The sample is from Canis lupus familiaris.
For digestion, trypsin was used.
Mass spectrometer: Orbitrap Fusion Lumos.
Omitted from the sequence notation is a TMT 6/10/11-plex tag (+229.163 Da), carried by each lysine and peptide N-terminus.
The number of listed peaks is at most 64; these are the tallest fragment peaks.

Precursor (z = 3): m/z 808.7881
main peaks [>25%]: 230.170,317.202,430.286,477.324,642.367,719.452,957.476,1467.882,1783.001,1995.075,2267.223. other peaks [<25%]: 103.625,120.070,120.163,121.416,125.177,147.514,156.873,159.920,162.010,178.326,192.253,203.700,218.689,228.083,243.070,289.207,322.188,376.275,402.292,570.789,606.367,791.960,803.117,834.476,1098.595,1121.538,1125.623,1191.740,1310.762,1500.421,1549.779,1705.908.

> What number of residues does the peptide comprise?
The peptide has 15 residues.

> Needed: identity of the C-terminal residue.
Lysine, i.e. K.

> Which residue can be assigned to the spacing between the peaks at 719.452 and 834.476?
With a residue mass of 115.027, aspartate (D) matches the gap of 115.024.

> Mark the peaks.
230.17 is intact tag, 317.20 is b1, 430.29 is b2, 719.45 is y4, 642.37 is b4, 1467.88 is y8, 957.48 is b7, 477.32 is y2, 1995.08 is y13, 1783.00 is y11, 402.29 is a2, 834.48 is y5, 376.28 is y1, 803.12 is precursor-NH3+++, 1705.91 is b11, 606.37 is y3, 289.21 is a1, 791.96 is y9++, 1191.74 is y6

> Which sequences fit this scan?
SLPDAEDYIKDLETK
Est. probability: 99%